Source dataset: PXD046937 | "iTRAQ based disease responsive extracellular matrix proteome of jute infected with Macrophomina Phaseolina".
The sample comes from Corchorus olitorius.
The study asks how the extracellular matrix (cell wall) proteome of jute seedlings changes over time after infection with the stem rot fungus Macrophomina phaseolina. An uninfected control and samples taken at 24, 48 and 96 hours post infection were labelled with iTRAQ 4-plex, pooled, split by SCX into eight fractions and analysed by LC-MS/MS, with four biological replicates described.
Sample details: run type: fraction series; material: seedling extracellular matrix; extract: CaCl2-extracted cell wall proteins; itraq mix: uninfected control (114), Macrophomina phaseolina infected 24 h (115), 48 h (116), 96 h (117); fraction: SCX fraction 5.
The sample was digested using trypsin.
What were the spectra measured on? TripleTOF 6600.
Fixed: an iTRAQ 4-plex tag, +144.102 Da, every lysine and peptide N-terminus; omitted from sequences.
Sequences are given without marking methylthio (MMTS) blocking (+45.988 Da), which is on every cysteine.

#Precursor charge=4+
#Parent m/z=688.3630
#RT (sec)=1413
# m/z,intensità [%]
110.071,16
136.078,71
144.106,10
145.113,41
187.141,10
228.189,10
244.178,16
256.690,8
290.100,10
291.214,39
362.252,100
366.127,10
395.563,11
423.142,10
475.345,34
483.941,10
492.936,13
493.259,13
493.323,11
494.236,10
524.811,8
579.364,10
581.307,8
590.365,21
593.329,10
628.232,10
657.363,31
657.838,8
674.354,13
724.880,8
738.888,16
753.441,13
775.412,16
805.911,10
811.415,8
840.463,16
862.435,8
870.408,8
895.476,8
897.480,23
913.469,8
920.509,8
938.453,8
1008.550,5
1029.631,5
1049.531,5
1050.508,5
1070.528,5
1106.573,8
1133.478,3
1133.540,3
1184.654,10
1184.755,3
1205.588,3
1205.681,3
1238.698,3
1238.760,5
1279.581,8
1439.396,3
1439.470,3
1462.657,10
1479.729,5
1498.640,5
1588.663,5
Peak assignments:
291.214 y1+ +K
362.252 y2+ +A
475.345 y3+ +I
590.365 y4+ +D
753.441 y5+ +Y
840.463 y6+ +S
897.480 y7+ +G
244.178 b1+ +V
674.354 b5+
775.412 b6+ +T
1184.654 b8+ +KH
395.563 b8+++
657.363 b9++ +E
738.888 b10++ +Y
492.936 b10+++
1029.631 b7-H2O+
811.415 b11-H2O++
862.435 b12-NH3++
366.127 int SYD
110.071 imm. H
136.078 imm. Y
145.113 intact tag
Matches:
1. VSLDDTKHEYYTIGSYDIAK - 99%
Modified residues: only the fixed ones | Calculated monoisotopic mass: 2749.4176 Da | Mass error: +1.9 ppm | Matched intensity: 63% | Backbone bonds with an ion: 13 of 19 | Source protein: Glycoside hydrolase, family 32 (COLO4_30663, A0A1R3H7F2) | Protein positions: 272-291 | Order not shown by the fragments: S2-D5, K7-H8, Y11-I13